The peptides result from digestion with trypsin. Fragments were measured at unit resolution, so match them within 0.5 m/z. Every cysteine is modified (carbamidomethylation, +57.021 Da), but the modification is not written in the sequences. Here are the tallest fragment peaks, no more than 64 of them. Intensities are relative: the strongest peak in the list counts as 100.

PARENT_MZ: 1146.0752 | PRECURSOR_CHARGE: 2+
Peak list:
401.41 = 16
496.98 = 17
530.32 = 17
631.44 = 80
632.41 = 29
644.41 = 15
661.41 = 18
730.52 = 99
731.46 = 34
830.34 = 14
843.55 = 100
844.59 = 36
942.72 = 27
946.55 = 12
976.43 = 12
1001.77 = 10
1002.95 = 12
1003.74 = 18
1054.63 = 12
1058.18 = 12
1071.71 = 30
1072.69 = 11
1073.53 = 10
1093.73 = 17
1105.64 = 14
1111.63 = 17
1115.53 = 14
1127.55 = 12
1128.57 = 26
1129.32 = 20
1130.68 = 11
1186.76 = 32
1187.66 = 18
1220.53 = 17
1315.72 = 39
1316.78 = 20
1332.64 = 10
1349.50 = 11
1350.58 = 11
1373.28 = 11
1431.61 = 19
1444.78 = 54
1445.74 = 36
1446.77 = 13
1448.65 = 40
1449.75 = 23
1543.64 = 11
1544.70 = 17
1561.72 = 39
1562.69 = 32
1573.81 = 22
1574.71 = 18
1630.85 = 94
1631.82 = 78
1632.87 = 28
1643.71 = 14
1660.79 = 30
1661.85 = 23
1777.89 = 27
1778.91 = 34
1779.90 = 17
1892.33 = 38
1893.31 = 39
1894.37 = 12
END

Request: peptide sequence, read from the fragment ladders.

The precursor sits at m/z 1146.0752 with charge 2+, so the neutral mass is 2290.136 Da.

y ions, from the C-terminus, starting at water plus a proton (19.018):
y ion 401.41: +382.39 = a stretch of undetermined residues
y ion 530.32: +128.91 = E
y ion 631.44: +101.12 = T
y ion 730.52: +99.08 = V
y ion 843.55: +113.03 = L/I
y ion 942.72: +99.17 = V
y ion 1071.71: +128.99 = E
y ion 1186.76: +115.05 = D
y ion 1315.72: +128.96 = E
y ion 1444.78: +129.06 = E
y ion 1573.81: +129.03 = E
y ion 1630.85: +57.04 = G
y ion 1777.89: +147.04 = F
Delta mass, final y ion to intact peptide (MH+): 513.25 = a stretch of undetermined residues

b ladder, starting at 1.007 for a proton, read from the N-terminus:
b ion 661.41: +660.40 = a stretch of undetermined residues
b ion 976.43: +315.02 = a gap that fits E + W (order open)
b ion 1105.64: +129.21 = E
b ion 1220.53: +114.89 = D
b ion 1349.50: +128.97 = E
b ion 1448.65: +99.15 = V
b ion 1561.72: +113.07 = L/I
b ion 1660.79: +99.07 = V

Combined: <513.25>FGEEEDEVLVTE<382.39>. These steps give only the mass of each gap. L stands for leucine or isoleucine, which have the same mass.

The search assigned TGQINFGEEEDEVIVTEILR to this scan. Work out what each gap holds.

- TGQIN: calculated 513.255, observed 513.25
- ILR: calculated 382.269, observed 382.39
The whole peptide comes to 2290.133 Da, against 2290.136 measured.

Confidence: 99%
Peak labels:
y3+	401.41
y4+	530.32
y5+	631.44
y5+ isotope	632.41
b6-NH3+	644.41
b6+	661.41
y6+	730.52
y6+ isotope	731.46
b8-NH3+	830.34
y7+	843.55
y7+ isotope	844.59
y8+	942.72
y16++	946.55
b9+	976.43
y17++	1002.95
y9-NH3+	1054.63
y18-H2O++	1058.18
y9+	1071.71
y9+ isotope	1072.69
b10+	1105.64
y10+	1186.76
y10+ isotope	1187.66
b11+	1220.53
y11+	1315.72
y11+ isotope	1316.78
b12-NH3+	1332.64
b12+	1349.50
b12+ isotope	1350.58
b13-NH3+	1431.61
y12+	1444.78
y12+ isotope	1445.74
b13+	1448.65
b13+ isotope	1449.75
b14-H2O+	1543.64
b14-NH3+	1544.70
b14+	1561.72
b14+ isotope	1562.69
y13+	1573.81
y13+ isotope	1574.71
y14+	1630.85
y14+ isotope	1631.82
b15-NH3+	1643.71
b15+	1660.79
b15+ isotope	1661.85
y15+	1777.89
y15+ isotope	1778.91